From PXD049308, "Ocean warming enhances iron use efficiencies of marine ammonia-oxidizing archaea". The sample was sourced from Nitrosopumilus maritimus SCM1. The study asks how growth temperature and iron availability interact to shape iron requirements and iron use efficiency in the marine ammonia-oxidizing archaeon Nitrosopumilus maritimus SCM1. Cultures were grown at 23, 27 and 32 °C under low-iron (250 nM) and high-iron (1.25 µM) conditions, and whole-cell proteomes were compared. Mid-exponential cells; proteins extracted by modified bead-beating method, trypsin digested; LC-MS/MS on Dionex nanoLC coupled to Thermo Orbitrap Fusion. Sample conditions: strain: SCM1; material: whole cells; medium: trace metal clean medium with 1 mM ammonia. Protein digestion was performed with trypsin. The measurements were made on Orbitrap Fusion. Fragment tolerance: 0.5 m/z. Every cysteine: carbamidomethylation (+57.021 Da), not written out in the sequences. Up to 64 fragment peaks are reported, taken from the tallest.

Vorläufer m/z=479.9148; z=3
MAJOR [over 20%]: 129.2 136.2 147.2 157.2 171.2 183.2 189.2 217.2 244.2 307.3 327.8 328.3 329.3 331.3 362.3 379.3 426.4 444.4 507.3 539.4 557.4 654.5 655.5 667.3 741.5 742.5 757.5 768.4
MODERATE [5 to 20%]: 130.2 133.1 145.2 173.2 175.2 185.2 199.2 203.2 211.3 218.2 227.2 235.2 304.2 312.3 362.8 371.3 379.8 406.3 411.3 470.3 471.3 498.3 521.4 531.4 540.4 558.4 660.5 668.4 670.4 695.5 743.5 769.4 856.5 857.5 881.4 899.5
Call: KVTPIMTCTVCK
ID confidence: 99%
Elemental formula: C60H108N16O18S3; Intensity explained: 28%; Cleavages seen: 8 of 11; Protein match: Large ribosomal subunit protein eL42 (rpl44e, A9A5Z7); Protein's organism: Nitrosopumilus maritimus; Neutral mass: 1436.723 Da; Residues whose order the peaks leave open: K1-P4
Matched peaks:
- y1-H2O, 129.2
- y1, 147.2
- b2-NH3, 211.3
- y2, 307.3
- b3-NH3, 312.3
- y3, 406.3
- b4, 426.4
- y4, 507.3
- b5-H2O, 521.4
- b5, 539.4
- b5 isotope, 540.4
- b10-H2O(2+), 557.4
- y5, 667.3
- y5 isotope, 668.4
- b6, 670.4
- y6, 768.4
- y6 isotope, 769.4
- y7, 899.5